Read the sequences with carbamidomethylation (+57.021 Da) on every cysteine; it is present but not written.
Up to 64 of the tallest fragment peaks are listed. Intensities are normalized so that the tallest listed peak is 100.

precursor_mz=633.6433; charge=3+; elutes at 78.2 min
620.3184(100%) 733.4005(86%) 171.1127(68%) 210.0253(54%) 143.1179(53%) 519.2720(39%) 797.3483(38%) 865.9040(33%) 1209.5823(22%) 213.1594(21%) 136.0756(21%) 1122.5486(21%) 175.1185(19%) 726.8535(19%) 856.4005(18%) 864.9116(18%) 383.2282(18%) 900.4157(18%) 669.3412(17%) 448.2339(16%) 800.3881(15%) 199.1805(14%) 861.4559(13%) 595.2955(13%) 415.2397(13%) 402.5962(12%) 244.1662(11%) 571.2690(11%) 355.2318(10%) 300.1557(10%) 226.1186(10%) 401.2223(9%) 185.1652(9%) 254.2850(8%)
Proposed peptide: VAEFDKSCTQLTACLR
Est. probability: 99%
Theoretical neutral mass: 1897.9026 Da; Error: +2.9 ppm; Cleavages seen: 13 of 15; From protein: T20D4.11-like domain-containing protein (CELE_T28A11.2, A5HU97); Measured neutral mass: 1897.908 Da; Order not shown by the fragments: C8-T9, C14-L15
Interpreted peaks:
mz,ion
143.1179,a2
171.1127,b2
175.1185,y1
300.1557,b3
448.2339,y3
519.2720,y4
620.3184,y5
669.3412,y11^2+
726.8535,y12^2+
733.4005,y6
797.3483,b14-H2O^2+
800.3881,y13^2+
856.4005,y14-NH3^2+
861.4559,y7
864.9116,y14^2+
900.4157,y15^2+
1122.5486,y9
1209.5823,y10

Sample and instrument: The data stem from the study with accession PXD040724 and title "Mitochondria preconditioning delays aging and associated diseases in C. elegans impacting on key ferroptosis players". The sample under study is from Caenorhabditis elegans. Proteolysis was carried out with trypsin. The peptides were measured on Q Exactive.